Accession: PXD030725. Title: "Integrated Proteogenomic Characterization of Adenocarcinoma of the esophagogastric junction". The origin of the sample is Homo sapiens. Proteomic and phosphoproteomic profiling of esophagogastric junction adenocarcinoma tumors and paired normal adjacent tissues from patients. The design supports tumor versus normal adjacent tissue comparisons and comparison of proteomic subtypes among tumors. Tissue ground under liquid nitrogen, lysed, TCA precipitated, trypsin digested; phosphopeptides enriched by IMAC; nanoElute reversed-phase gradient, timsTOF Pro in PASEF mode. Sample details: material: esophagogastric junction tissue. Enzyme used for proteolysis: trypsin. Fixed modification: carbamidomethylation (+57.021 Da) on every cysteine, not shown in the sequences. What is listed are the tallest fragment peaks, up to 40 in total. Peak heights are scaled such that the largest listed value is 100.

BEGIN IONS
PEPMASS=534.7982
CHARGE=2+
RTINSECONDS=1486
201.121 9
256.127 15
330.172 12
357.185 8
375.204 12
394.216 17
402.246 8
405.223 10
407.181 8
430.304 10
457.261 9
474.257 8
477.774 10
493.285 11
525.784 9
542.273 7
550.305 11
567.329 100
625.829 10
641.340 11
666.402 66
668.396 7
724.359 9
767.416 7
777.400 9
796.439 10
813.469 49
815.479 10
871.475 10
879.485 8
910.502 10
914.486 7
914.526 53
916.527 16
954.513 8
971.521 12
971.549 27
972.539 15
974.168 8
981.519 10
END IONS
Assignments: 567.329 (y5), 666.402 (y6 +V), 813.469 (y7 +F), 914.526 (y8 +T), 971.549 (y9 +G), 256.127 (b3 +PGT), 394.216 (y3-NH3), 493.285 (y4-NH3), 550.305 (y5-NH3), 796.439 (y7-NH3), 954.513 (y9-NH3), 777.400 (b8-H2O)
ID: PGTFVGVHVR (0.99)
Mods: none
Chemical formula: C49H77N15O12
Calculated monoisotopic mass: 1067.5876 Da
Mass error: -5.4 ppm
Protein match: Galactoside alpha-(1,2)-fucosyltransferase 2 (FUT2, Q10981)
Taxon: Homo sapiens
Neutral mass: 1067.582 Da